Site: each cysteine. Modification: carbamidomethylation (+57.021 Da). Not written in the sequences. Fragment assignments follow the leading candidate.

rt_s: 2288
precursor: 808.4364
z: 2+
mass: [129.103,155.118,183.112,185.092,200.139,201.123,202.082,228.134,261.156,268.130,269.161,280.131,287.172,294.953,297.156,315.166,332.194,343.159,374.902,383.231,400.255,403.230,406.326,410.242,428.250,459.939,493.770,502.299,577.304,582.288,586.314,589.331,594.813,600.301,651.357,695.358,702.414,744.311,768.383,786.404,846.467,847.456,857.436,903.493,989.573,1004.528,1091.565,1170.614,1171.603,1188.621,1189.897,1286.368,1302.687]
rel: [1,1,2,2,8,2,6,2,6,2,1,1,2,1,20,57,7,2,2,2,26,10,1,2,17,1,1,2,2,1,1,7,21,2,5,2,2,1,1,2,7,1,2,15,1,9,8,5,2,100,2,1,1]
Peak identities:
y3	261.156
y4	332.194
y5	403.230
y6	502.299
y7	589.331
y8	702.414
y10	846.467
y11	903.493
y12	1004.528
y13	1091.565
y14	1188.621
y14²⁺	594.813
y15²⁺	651.357
b2	201.123
b3	315.166
b4	428.250
y1-H2O	129.103
y12-H2O²⁺	493.770
y14-H2O	1170.614
y14-NH3	1171.603
b2-H2O	183.112
b3-H2O	297.156
b4-H2O	410.242
a3	287.172
a4	400.255
internal-PS	185.092
internal-NL-CO	200.139
internal-SN	202.082
internal-NL	228.134
internal-PSTG	343.159
Plausible peptides:
1) LSNLPSTGGSLSVAAGGK: almost certain, 99%
PTMs: none | Monoisotopic mass: 1614.8577 Da | Protein match: Charged multivesicular body protein 2a (CHMP2A, O43633) | Location: 179-196 | Taxon: Homo sapiens

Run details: The sample was prepared from Homo sapiens. Fragmented using HCD.